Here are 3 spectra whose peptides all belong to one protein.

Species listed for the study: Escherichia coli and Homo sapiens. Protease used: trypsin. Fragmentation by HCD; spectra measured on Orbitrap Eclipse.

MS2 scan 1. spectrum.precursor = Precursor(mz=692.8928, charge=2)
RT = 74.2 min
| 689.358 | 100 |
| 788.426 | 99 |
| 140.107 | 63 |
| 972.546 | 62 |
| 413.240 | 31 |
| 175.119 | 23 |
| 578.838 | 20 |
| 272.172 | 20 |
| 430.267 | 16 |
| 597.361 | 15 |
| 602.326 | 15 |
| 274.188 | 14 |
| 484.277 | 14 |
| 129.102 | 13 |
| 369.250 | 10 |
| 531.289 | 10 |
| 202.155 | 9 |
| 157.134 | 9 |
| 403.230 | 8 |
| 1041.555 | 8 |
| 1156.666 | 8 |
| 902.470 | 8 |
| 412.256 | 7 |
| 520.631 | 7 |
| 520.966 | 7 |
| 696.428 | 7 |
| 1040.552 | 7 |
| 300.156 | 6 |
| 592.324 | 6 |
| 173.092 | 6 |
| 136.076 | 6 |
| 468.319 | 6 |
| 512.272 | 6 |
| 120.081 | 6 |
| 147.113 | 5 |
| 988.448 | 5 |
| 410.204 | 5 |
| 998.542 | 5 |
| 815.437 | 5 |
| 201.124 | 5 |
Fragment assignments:
175.119 → y1
274.188 → y2
403.230 → y3
531.289 → y4
602.326 → y5
689.358 → y6
788.426 → y7
972.546 → y8
1156.666 → y9
578.838 → y9 2+
413.240 → b3
597.361 → b4
696.428 → b5
201.124 → a2
300.156 → internal DK(+56.03)
369.250 → internal K(+56.03)K(+56.03)
468.319 → internal K(+56.03)K(+56.03)V
484.277 → internal DK(+56.03)K(+56.03)
Proposed peptide: LDK(+56.03)K(+56.03)VSAQEVR, 90%

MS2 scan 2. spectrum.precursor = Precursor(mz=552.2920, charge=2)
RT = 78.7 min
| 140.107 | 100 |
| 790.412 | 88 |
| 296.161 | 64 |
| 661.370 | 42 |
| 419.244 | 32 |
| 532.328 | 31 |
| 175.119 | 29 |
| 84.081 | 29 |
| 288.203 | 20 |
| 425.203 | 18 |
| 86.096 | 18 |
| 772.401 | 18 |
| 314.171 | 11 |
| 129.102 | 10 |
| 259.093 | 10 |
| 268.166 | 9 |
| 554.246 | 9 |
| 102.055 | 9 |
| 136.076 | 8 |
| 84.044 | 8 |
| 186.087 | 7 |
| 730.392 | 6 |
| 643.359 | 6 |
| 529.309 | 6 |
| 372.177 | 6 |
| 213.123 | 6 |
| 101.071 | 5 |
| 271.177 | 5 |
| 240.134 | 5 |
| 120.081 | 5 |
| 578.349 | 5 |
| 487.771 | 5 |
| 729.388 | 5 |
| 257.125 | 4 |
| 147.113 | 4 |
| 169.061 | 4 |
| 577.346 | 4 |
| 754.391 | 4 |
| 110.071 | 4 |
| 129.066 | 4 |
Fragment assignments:
175.119 → y1
288.203 → y2
419.244 → y3
532.328 → y4
661.370 → y5
790.412 → y6
487.771 → y7 2+
314.171 → b2
271.177 → y2-NH3
643.359 → y5-H2O
772.401 → y6-H2O
296.161 → b2-H2O
425.203 → b3-H2O
554.246 → b4-H2O
102.055 → a1
259.093 → internal EE
372.177 → internal EEL
84.044 → imm(E-H2O)
86.096 → imm(L/I)
Proposed peptide: EK(+56.03)EELMLR, 90%

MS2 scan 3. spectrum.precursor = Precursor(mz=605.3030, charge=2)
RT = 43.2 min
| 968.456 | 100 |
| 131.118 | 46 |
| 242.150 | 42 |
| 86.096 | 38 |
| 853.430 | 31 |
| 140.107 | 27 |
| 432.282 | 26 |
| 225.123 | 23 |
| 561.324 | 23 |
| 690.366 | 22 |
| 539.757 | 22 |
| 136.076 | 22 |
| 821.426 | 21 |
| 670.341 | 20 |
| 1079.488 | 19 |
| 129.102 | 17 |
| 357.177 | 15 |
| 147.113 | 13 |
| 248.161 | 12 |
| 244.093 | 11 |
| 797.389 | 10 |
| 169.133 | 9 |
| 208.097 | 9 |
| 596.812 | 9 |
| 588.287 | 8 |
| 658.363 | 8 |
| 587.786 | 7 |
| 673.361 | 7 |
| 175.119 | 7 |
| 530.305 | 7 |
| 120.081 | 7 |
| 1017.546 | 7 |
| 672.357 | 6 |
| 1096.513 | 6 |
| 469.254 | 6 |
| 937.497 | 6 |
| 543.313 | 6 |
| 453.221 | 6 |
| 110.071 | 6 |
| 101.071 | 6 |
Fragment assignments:
147.113 → y1
248.161 → y2
432.282 → y3
561.324 → y4
690.366 → y5
853.430 → y6
968.456 → y7
1096.513 → y8
242.150 → b2
357.177 → b3
129.102 → y1-H2O
543.313 → y4-H2O
672.357 → y5-H2O
1079.488 → y8-NH3
539.757 → y8-H2O 2+
225.123 → b2-NH3
244.093 → internal QD
86.096 → imm(L/I)
101.071 → imm(Q)
136.076 → imm(Y)
Proposed peptide: LQDYEEK(+56.03)TK, 90%

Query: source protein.
Ezrin (EZR, P15311, Homo sapiens).

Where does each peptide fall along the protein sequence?
LDKKVSAQEVR (61-71), EKEELMLR (343-350), LQDYEEKTK (351-359).

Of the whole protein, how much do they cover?
covered=28; length=586 residues; coverage=5%